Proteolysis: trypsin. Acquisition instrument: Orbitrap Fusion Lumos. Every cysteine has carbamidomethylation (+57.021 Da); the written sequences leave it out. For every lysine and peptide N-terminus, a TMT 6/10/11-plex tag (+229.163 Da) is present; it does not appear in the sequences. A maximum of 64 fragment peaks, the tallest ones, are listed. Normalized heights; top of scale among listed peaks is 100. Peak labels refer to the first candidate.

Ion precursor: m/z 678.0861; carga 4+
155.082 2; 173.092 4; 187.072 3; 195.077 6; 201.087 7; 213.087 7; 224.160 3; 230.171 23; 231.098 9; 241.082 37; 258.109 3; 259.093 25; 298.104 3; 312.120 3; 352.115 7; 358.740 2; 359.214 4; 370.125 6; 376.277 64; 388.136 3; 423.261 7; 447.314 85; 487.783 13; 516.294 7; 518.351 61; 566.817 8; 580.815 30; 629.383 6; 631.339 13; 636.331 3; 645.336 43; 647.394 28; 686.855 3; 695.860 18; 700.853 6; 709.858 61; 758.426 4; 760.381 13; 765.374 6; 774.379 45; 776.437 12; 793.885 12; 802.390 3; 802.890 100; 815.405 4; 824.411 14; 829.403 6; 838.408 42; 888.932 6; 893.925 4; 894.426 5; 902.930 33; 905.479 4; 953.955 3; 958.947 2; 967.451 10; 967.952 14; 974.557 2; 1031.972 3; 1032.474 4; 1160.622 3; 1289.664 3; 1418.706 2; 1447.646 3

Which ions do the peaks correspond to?
376.28 (y1 +K) | 447.31 (y2 +A) | 224.16 (y2^2) | 518.35 (y3 +A) | 647.39 (y4 +E) | 776.44 (y5 +E) | 905.48 (y6 +E) | 359.21 (b1 +E) | 358.74 (b2^2 +K) | 423.26 (b3^2 +E) | 974.56 (b4 +E) | 487.78 (b4^2) | 516.29 (b5^2 +G) | 1160.62 (b6 +E) | 580.82 (b6^2) | 1289.66 (b7 +E) | 645.34 (b7^2) | 1418.71 (b8 +E) | 709.86 (b8^2) | 774.38 (b9^2 +E) | 802.89 (b10^2 +G) | 838.41 (b11^2 +A) | 902.93 (b12^2 +E) | 967.45 (b13^2 +E) | 1031.97 (b14^2 +E) | 629.38 (y4-18) | 758.43 (y5-18) | 636.33 (b7-18^2) | 700.85 (b8-18^2) | 765.37 (b9-18^2) | 793.89 (b10-18^2) | 829.40 (b11-18^2) | 893.93 (b12-18^2) | 958.95 (b13-17^2) | 173.09 (int AE-28) | 187.07 (int EG) | 201.09 (int AE) | 231.10 (int EE-28) | 241.08 (int EE-18) | 258.11 (int EGA) | 259.09 (int EE) | 370.13 (int EEE-18) | 388.14 (int EEE) | 230.17 (intact tag) | 894.43 (b12-18^2 iso1) | 967.95 (b13^2 iso1) | 1032.47 (b14^2 iso1)

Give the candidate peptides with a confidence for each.
- EKEEGEEEEGAEEEEAAK (prob. 0.99)

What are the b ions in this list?
b1, b2, b3, b4, b5, b6, b7, b8, b9, b10, b11, b12, b13 and b14.

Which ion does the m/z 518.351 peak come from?
m/z: 518.351 | Ion: y3 | Description: the last 3 residues (AAK), charge 1+

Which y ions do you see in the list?
y1, y2, y3, y4, y5 and y6.